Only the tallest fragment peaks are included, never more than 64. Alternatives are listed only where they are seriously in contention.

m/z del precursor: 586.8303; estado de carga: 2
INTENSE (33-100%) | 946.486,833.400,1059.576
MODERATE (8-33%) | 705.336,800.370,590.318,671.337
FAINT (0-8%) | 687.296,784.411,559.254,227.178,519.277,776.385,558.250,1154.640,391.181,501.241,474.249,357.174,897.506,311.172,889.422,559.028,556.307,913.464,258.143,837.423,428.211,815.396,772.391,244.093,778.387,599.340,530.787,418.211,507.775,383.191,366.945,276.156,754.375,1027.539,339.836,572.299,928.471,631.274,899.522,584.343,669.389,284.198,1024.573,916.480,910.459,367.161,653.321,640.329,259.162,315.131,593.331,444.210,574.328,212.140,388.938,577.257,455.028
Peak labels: y2 = 276.16 | y3 = 391.18 | y4 = 519.28 | y5 = 590.32 | y6 = 705.34 | y7 = 776.39 | y8 = 833.40 | y9 = 946.49 | y10 = 1059.58 | b2 = 227.18 | b9 = 897.51 | y2-H2O = 258.14 | y5-H2O = 572.30 | y8-H2O = 815.40 | y9-H2O = 928.47 | int. GAD = 244.09 | int. ILG = 284.20 | int. GADA = 315.13 | int. AKDE = 444.21
ID: IILGADAKDEK
Conf.: firm
Calculated monoisotopic mass: 1171.6449 Da
Precursor mass error: +1.0 ppm
Bonds covered: 9 of 10
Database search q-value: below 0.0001
Species: Flavobacterium johnsoniae
Residues whose order the peaks leave open: E10-K11

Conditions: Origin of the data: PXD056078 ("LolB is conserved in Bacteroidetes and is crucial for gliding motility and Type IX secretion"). The sample was prepared from Flavobacterium johnsoniae. Proteolytic enzyme: trypsin. Acquisition instrument: timsTOF Pro.